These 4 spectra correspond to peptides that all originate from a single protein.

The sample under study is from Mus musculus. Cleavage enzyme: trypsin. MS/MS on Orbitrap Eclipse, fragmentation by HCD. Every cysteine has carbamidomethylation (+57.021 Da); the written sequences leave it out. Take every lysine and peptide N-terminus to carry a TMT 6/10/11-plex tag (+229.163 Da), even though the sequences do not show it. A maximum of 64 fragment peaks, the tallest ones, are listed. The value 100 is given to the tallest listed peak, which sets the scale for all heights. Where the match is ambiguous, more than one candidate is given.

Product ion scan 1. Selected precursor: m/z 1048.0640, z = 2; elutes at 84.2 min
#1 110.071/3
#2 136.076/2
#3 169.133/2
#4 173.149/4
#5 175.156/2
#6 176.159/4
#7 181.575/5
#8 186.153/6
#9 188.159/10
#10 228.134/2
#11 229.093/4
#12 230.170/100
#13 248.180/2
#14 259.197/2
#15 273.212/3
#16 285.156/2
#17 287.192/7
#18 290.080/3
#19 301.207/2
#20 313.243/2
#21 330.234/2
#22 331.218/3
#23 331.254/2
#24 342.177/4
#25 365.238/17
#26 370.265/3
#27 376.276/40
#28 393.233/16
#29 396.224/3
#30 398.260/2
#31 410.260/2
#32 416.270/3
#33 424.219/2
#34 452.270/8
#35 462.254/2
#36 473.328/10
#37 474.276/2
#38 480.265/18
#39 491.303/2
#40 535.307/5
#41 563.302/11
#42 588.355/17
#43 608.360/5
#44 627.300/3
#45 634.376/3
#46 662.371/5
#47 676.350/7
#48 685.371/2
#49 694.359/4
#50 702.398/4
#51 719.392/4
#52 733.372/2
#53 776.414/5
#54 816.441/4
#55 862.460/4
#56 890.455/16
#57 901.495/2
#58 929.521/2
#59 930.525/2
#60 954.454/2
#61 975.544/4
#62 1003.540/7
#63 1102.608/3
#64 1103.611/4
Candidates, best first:
1. YSM(ox)VGGNLVINNPDK | very high
Peak annotations:
* 376.276 = y1
* 491.303 = y2
* 588.355 = y3
* 702.398 = y4
* 816.441 = y5
* 929.521 = y6
* 393.233 = b1
* 480.265 = b2
* 627.300 = b3
* 954.454 = b7
* 474.276 = y2-NH3
* 685.371 = y4-NH3
* 462.254 = b2-H2O
* 563.302 = b3-CH4SO
* 662.371 = b4-CH4SO
* 719.392 = b5-CH4SO
* 776.414 = b6-CH4SO
* 890.455 = b7-CH4SO
* 1003.540 = b8-CH4SO
* 1102.608 = b9-CH4SO
* 365.238 = a1
* 452.270 = a2
* 229.093 = internal GGN
* 285.156 = internal GNL
* 342.177 = internal INN
* 136.076 = imm(Y)
* 230.170 = cleaved tag
* 930.525 = y6 13C
* 1103.611 = b9-CH4SO 13C

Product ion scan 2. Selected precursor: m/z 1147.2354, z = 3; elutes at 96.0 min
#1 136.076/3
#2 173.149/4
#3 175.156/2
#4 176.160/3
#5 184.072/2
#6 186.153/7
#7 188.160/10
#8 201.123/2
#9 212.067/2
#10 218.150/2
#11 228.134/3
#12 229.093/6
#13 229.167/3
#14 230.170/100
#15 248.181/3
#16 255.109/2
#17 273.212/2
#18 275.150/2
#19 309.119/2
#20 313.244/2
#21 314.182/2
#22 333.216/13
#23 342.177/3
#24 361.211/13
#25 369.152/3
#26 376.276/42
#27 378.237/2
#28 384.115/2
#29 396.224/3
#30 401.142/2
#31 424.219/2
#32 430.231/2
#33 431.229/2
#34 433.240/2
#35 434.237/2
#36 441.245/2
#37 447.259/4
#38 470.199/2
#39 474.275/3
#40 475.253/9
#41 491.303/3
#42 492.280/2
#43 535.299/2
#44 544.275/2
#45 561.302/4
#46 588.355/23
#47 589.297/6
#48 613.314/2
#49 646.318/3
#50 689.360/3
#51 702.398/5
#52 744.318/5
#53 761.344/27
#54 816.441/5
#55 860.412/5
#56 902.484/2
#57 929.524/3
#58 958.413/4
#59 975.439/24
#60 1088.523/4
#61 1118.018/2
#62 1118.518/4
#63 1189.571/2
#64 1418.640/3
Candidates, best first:
1. MNNGDVDLTNDRYSM(ox)VGGNLVINNPDK | very high
Peak annotations:
* 376.276 = y1
* 491.303 = y2
* 588.355 = y3
* 702.398 = y4
* 816.441 = y5
* 929.524 = y6
* 361.211 = b1
* 475.253 = b2
* 589.297 = b3
* 646.318 = b4
* 761.344 = b5
* 860.412 = b6
* 975.439 = b7
* 1088.523 = b8
* 1189.571 = b9
* 1418.640 = b11
* 474.275 = y2-NH3
* 744.318 = b5-NH3
* 958.413 = b7-NH3
* 333.216 = a1
* 447.259 = a2
* 561.302 = a3
* 228.134 = internal NL
* 229.093 = internal NN
* 342.177 = internal INN
* 401.142 = internal NNGD
* 441.245 = internal VINN
* 136.076 = imm(Y)
* 230.170 = cleaved tag

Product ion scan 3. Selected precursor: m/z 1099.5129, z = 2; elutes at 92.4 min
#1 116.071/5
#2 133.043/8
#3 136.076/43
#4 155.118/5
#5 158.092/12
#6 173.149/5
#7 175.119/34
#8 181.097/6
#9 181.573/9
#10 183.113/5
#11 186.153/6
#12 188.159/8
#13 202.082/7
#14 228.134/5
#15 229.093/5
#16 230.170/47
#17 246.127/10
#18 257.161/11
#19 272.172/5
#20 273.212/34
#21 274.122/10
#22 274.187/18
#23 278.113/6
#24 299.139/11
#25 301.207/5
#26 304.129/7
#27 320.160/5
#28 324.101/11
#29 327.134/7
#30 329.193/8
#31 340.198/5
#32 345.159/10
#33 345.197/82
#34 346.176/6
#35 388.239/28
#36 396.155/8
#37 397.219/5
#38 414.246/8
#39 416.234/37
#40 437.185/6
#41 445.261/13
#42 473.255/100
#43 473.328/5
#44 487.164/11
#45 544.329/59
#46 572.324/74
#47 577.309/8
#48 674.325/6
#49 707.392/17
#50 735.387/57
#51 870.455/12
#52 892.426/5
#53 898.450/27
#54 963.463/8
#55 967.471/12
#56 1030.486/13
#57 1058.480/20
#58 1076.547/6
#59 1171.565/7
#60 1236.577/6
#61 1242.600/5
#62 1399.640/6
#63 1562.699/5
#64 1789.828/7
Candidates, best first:
1. DAGVYYCLASNNYGM(ox)VR | very high
Peak annotations:
* 175.119 = y1
* 274.187 = y2
* 345.197 = b1
* 416.234 = b2
* 473.255 = b3
* 572.324 = b4
* 735.387 = b5
* 898.450 = b6
* 1058.480 = b7
* 1171.565 = b8
* 1242.600 = b9
* 158.092 = y1-NH3
* 257.161 = y2-NH3
* 414.246 = y4-CH4SO
* 577.309 = y5-CH4SO
* 892.426 = y8-CH4SO
* 963.463 = y9-CH4SO
* 1076.547 = y10-CH4SO
* 1236.577 = y11-CH4SO
* 1399.640 = y12-CH4SO
* 1562.699 = y13-CH4SO
* 1789.828 = y16-CH4SO
* 388.239 = a2
* 445.261 = a3
* 544.329 = a4
* 707.392 = a5
* 870.455 = a6
* 1030.486 = a7
* 202.082 = internal SN
* 228.134 = internal AGV
* 229.093 = internal NN
* 246.127 = internal CL-CO
* 274.122 = internal CL
* 278.113 = internal NY
* 299.139 = internal YY-CO
* 320.160 = internal GVY
* 324.101 = internal YC
* 327.134 = internal YY
* 345.159 = internal CLA
* 437.185 = internal YCL
* 487.164 = internal YYC
* 133.043 = imm(C(cam))
* 136.076 = imm(Y)
* 230.170 = cleaved tag

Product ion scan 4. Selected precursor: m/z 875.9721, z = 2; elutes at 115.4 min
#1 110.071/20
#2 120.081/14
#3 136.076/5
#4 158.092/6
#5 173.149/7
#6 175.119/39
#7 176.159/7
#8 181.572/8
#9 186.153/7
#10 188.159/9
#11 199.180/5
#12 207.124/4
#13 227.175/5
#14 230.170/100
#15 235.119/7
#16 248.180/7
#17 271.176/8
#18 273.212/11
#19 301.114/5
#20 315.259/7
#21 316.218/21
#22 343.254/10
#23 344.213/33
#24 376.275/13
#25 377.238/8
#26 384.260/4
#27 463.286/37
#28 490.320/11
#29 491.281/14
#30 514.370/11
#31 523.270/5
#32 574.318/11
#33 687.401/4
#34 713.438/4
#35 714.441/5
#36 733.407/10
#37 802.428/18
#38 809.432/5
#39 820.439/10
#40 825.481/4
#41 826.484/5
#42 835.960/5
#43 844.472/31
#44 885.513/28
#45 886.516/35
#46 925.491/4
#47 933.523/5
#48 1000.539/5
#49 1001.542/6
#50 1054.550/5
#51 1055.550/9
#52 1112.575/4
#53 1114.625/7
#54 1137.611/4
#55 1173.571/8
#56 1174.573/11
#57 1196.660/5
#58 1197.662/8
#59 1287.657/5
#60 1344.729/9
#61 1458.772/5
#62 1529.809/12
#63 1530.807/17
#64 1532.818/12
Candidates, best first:
1. NFM(ox)LDANGELLIR | very high
Peak annotations:
* 175.119 = y1
* 514.370 = y4
* 885.513 = y8
* 1000.539 = y9
* 344.213 = b1
* 491.281 = b2
* 158.092 = y1-NH3
* 271.176 = y2-NH3
* 384.260 = y3-NH3
* 1196.660 = y11-CH4SO
* 574.318 = b3-CH4SO
* 687.401 = b4-CH4SO
* 802.428 = b5-CH4SO
* 1173.571 = b9-CH4SO
* 316.218 = a1
* 463.286 = a2
* 301.114 = internal DAN
* 120.081 = imm(F)
* 230.170 = cleaved tag
* 1174.573 = b9-CH4SO 13C

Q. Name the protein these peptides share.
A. Contactin-1 (Cntn1, P12960).

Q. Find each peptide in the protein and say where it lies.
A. MNNGDVDLTNDRYSMVGGNLVINNPDK (79-105), YSMVGGNLVINNPDK (91-105), DAGVYYCLASNNYGMVR (108-124), NFMLDANGELLIR (561-573).

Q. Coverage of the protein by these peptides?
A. 6% coverage, from 57 of 1020 residues.